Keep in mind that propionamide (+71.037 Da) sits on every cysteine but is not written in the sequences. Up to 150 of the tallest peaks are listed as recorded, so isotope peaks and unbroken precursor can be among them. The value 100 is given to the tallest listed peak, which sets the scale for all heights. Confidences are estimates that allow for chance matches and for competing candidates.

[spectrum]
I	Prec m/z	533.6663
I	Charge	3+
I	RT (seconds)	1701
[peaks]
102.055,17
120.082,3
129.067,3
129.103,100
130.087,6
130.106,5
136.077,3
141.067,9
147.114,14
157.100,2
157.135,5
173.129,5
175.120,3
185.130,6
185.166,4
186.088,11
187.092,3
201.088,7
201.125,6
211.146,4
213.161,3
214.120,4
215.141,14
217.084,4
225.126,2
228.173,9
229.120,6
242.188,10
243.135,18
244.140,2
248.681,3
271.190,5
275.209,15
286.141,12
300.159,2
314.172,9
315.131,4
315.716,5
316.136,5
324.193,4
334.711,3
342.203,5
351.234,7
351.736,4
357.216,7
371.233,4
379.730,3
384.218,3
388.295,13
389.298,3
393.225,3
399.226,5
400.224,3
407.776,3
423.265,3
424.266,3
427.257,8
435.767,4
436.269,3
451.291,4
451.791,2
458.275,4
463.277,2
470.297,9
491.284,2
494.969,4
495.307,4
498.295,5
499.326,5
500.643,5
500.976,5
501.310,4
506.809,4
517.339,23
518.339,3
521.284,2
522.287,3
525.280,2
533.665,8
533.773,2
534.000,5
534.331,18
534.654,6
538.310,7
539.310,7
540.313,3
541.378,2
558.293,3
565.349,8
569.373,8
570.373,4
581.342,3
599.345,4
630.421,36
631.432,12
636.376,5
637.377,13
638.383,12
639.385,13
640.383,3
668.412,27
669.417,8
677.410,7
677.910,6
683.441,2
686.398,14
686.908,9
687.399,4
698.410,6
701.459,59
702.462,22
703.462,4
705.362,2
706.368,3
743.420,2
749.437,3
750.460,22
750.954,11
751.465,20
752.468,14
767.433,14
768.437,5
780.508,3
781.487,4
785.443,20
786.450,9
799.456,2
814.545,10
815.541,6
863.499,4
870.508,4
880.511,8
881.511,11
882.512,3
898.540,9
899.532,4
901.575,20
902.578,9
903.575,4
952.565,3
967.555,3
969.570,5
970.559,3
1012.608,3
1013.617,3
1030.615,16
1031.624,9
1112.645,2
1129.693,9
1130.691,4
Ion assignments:
147.114 y1
275.209 y2
388.295 y3
517.339 y4
630.421 y5
315.716 y5 2+
701.459 y6
351.234 y6 2+
814.545 y7
407.776 y7 2+
901.575 y8
451.291 y8 2+
1030.615 y9
1129.693 y10
565.349 y10 2+
750.460 y13 2+
500.643 y13 3+
228.173 b2
357.216 b3
470.297 b4
569.373 b5
698.410 b6
785.443 b7
393.225 b7 2+
898.540 b8
969.570 b9
129.103 y1-H2O
130.087 y1-NH3
499.326 y4-H2O
683.441 y6-H2O
1012.608 y9-H2O
506.809 y9-H2O 2+
1112.645 y10-NH3
677.410 y12-H2O 2+
211.146 b2-NH3
767.433 b7-H2O
384.218 b7-H2O 2+
880.511 b8-H2O
881.511 b8-NH3
541.378 a5
533.665 p 3+
157.135 LA-CO internal
173.129 SL-CO internal
185.130 LA internal
185.166 LV-CO internal
201.125 SL internal
213.161 LV internal
215.141 EL-CO internal
217.084 ES internal
225.126 EL-H2O internal
229.120 VE internal
242.188 IK internal
243.135 EL internal
314.172 ALE internal
324.193 ELV-H2O internal
342.203 ELV internal
371.233 KEL internal
427.257 LALE internal
102.055 imm(E)
130.106 y1-H2O isotope
244.140 EL internal isotope
351.736 y6 2+ isotope
389.298 y3 isotope
451.791 y8 2+ isotope
500.976 y13 3+ isotope
501.310 y13 3+ 2nd isotope
518.339 y4 isotope
534.000 p 3+ isotope
570.373 b5 isotope
677.910 y12-H2O 2+ isotope
702.462 y6 isotope
703.462 y6 2nd isotope
768.437 b7-H2O isotope
786.450 b7 isotope
882.512 b8-NH3 isotope
902.578 y8 isotope
903.575 y8 2nd isotope
1013.617 y9-H2O isotope
1031.624 y9 isotope
1130.691 y10 isotope
Rank 1: VKELVESLALEIKK (prob. 0.99)
Theoretical neutral mass: 1597.9655 Da; Backbone bonds with an ion: 13 of 13; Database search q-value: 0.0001; Observed mass: 1597.977 Da; Order taken from the database: none
Likely co-fragmented peptide: GGAEIVNYLK (2+), giving b3 186.088, b4 315.131, y3 423.265, y5 636.376

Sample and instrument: The sample was taken from Desulfofundulus sp. TPOSR. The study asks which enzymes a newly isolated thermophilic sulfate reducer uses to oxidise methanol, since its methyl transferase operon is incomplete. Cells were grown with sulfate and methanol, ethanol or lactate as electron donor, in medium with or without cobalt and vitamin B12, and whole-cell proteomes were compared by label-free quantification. Sample conditions: strain: TPOSR (DSM 110707); genome: GCF_011393055.1; material: cells; treatment: lactate (20 mM) as electron donor; time: mid-exponential phase. Digested with trypsin. Instrument used: Orbitrap Exploris 480. Fragmentation used: HCD.